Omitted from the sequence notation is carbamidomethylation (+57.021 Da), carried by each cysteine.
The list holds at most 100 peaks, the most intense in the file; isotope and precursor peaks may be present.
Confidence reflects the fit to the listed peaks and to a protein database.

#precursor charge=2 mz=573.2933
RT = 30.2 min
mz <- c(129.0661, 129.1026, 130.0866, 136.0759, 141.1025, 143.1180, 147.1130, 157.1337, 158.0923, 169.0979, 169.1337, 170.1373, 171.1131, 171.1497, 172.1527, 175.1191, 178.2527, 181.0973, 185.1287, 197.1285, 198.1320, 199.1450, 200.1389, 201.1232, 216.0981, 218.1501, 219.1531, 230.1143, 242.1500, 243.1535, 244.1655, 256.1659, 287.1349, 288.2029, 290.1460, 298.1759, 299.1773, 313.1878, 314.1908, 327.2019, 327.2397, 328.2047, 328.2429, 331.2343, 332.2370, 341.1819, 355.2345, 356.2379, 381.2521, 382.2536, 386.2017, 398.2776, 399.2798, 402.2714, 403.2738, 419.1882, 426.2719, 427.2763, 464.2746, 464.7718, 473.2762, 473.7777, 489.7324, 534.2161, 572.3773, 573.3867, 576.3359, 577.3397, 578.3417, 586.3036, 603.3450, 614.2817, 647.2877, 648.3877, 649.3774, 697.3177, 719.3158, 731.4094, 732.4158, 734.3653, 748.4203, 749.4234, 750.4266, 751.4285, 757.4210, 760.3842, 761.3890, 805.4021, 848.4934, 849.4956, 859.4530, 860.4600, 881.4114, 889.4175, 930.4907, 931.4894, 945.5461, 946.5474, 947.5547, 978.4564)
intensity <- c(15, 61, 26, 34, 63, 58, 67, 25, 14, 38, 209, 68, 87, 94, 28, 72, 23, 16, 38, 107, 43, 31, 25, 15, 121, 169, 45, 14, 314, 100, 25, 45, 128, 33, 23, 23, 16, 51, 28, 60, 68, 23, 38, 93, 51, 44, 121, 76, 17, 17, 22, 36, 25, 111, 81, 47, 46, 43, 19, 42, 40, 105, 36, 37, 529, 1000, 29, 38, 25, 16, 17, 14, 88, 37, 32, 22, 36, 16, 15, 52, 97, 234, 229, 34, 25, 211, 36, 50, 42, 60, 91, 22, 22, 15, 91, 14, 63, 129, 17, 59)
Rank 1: TNAVIIDEDR [0.99]
Modified residues: none | Elemental formula: C47H80N14O19 | Monoisotopic mass: 1144.5724 Da | Error: -0.3 ppm | Intensity explained: 13% | Cleavages seen: 7 of 9 | Measured neutral mass: 1144.572 Da | Residues the ladder does not order: T1-N2
Assignments: 158.09 [y1-NH3], 175.12 [y1], 216.10 [b2], 287.13 [b3], 290.15 [y2], 386.20 [b4], 419.19 [y3], 534.22 [y4], 760.38 [y6], 761.39 [y6 isotope], 859.45 [y7], 860.46 [y7 isotope], 930.49 [y8], 931.49 [y8 isotope]

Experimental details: Species sampled: Moorella thermoacetica ATCC 39073. Sample details: strain: ATCC 39073. Proteins were cut into peptides with trypsin. Instrument = Orbitrap Fusion Lumos; fragmentation = HCD.